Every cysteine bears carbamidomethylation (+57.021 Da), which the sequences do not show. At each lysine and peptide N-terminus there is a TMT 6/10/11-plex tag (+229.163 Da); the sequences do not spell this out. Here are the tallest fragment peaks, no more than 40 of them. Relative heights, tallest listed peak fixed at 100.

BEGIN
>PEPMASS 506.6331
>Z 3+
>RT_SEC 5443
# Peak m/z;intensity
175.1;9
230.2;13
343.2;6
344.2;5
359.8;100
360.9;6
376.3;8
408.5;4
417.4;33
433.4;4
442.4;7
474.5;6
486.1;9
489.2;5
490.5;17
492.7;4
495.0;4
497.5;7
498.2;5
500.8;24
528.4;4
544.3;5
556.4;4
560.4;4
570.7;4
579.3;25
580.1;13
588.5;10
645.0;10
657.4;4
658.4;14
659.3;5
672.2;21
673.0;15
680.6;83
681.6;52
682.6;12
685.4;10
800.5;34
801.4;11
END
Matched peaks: 175.1 is y1, 359.8 is y6 3+ or y3 2+, 417.4 is y4 2+, 442.4 is b2, 500.8 is prec-H2O 3+, 528.4 is a3, 556.4 is b3, 579.3 is b6 2+ or y7-H2O 2+, 588.5 is y7 2+, 672.2 is b7 2+, 685.4 is b4, 800.5 is b5, 801.4 is b5 13C
Call: LVNEDKWR - very high
Precursor mass error: +0.5 ppm
Intensity explained: 48%
Bond coverage: 6 of 7
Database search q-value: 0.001
Taxon: Homo sapiens
Observed mass: 1516.877 Da

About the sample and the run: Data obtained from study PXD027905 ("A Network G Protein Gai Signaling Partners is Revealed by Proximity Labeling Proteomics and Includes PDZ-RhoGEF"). The sample derives from Homo sapiens. The study used BioID2 proximity labeling in intact cells to find proteins that selectively interact with the GTP-bound (active) form of Gαi1. Biotinylated proteins from cells expressing BioID2-tagged Gαi1 constructs, including a constitutively active mutant, were compared by TMT 10-plex quantitative proteomics. All conditions are multiplexed in one pooled, fractionated sample. Proteolytic enzyme: trypsin. For these measurements the instrument was Orbitrap Fusion and fragmentation was done by CID. Fragments were measured at unit resolution, so match them within 0.5 m/z.